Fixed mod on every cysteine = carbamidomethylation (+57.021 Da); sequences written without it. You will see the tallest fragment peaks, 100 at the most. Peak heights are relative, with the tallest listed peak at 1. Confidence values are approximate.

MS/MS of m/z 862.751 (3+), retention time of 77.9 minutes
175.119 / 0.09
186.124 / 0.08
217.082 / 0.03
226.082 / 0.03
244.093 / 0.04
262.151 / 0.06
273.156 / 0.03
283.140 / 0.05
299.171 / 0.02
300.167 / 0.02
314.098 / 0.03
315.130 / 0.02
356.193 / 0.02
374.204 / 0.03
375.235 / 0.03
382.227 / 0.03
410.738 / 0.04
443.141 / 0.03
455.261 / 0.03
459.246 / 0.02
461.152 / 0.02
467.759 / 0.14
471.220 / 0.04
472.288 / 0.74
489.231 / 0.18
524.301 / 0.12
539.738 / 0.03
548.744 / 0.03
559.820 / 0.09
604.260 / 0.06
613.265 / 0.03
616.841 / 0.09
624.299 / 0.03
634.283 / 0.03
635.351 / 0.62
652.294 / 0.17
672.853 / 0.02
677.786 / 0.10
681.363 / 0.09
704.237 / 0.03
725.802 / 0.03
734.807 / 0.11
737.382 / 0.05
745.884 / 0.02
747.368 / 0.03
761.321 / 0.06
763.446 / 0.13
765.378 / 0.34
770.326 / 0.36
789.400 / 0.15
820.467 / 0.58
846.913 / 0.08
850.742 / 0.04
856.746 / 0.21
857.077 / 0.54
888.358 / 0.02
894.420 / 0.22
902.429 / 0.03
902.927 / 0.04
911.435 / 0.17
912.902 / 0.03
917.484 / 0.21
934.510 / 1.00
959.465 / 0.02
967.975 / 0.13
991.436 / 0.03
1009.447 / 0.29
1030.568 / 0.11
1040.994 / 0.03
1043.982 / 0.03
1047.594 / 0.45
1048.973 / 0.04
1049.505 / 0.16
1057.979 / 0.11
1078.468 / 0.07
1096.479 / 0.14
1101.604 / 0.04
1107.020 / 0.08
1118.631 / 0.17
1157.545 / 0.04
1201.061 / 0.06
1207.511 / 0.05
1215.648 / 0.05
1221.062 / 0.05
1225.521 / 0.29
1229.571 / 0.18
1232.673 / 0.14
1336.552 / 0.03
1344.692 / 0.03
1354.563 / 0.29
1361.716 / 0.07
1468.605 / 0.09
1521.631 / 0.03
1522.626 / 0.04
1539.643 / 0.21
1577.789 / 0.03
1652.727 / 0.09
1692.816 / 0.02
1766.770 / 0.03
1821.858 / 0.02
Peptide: KGSTDYIEDSEENALNGKYPLSR
Conf.: 0.99
Modified residues: none | Elemental formula: C110H172N30O42 | Backbone bonds with an ion: 22 of 22 | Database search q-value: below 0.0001 | Order not shown by the fragments: none
Fragment matches:
y1: 175.119
b2: 186.124
internal TD: 217.082
internal EN-H2O: 226.082
internal EN: 244.093
y2: 262.151
b3: 273.156
internal NAL: 299.171
internal NGK: 300.167
internal ENA: 315.130
b4-H2O: 356.193
b4: 374.204
y3: 375.235
y6++: 382.227
y7++: 410.738
y4-NH3: 455.261
y8-NH3++: 459.246
internal EDSE: 461.152
y8++: 467.759
b5-H2O: 471.220
y4: 472.288
b5: 489.231
y9++: 524.301
b10-H2O++: 539.738
b10++: 548.744
y10++: 559.820
b11-H2O++: 604.260
b11++: 613.265
y11++: 616.841
a6: 624.299
b6-H2O: 634.283
y5: 635.351
b6: 652.294
y12-NH3++: 672.853
b12++: 677.786
y12++: 681.363
b13-H2O++: 725.802
b13++: 734.807
a7: 737.382
y13++: 745.884
b7-H2O: 747.368
b14-H2O++: 761.321
y6: 763.446
b7: 765.378
b14++: 770.326
y14++: 789.400
y7: 820.467
y15++: 846.913
precursor-H2O+++: 856.746
precursor-NH3+++: 857.077
b8: 894.420
y16-H2O++: 902.429
y16-NH3++: 902.927
y16++: 911.435
y8-NH3: 917.484
y8: 934.510
y17-NH3++: 959.465
y17++: 967.975
b9-H2O: 991.436
b9: 1009.447
y9-NH3: 1030.568
y18-NH3++: 1040.994
y9: 1047.594
b19-H2O++: 1048.973
y18++: 1049.505
b19++: 1057.979
b10-H2O: 1078.468
b10: 1096.479
y10-NH3: 1101.604
y19++: 1107.020
y10: 1118.631
y20++: 1157.545
y21++: 1201.061
b11-H2O: 1207.511
y11-NH3: 1215.648
y22-NH3++: 1221.062
b11: 1225.521
y22++: 1229.571
y11: 1232.673
b12-H2O: 1336.552
y12-NH3: 1344.692
b12: 1354.563
y12: 1361.716
b13: 1468.605
b14-H2O: 1521.631
b14-NH3: 1522.626
b14: 1539.643
y14: 1577.789
b15: 1652.727
y15: 1692.816
b16: 1766.770
y16: 1821.858

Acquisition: Sample details: organism: Homo sapiens; method: Orbitrap Fusion Lumos, trypsin digest, EThcD. Enzyme used for proteolysis: trypsin. MS2 fragmentation method: HCD.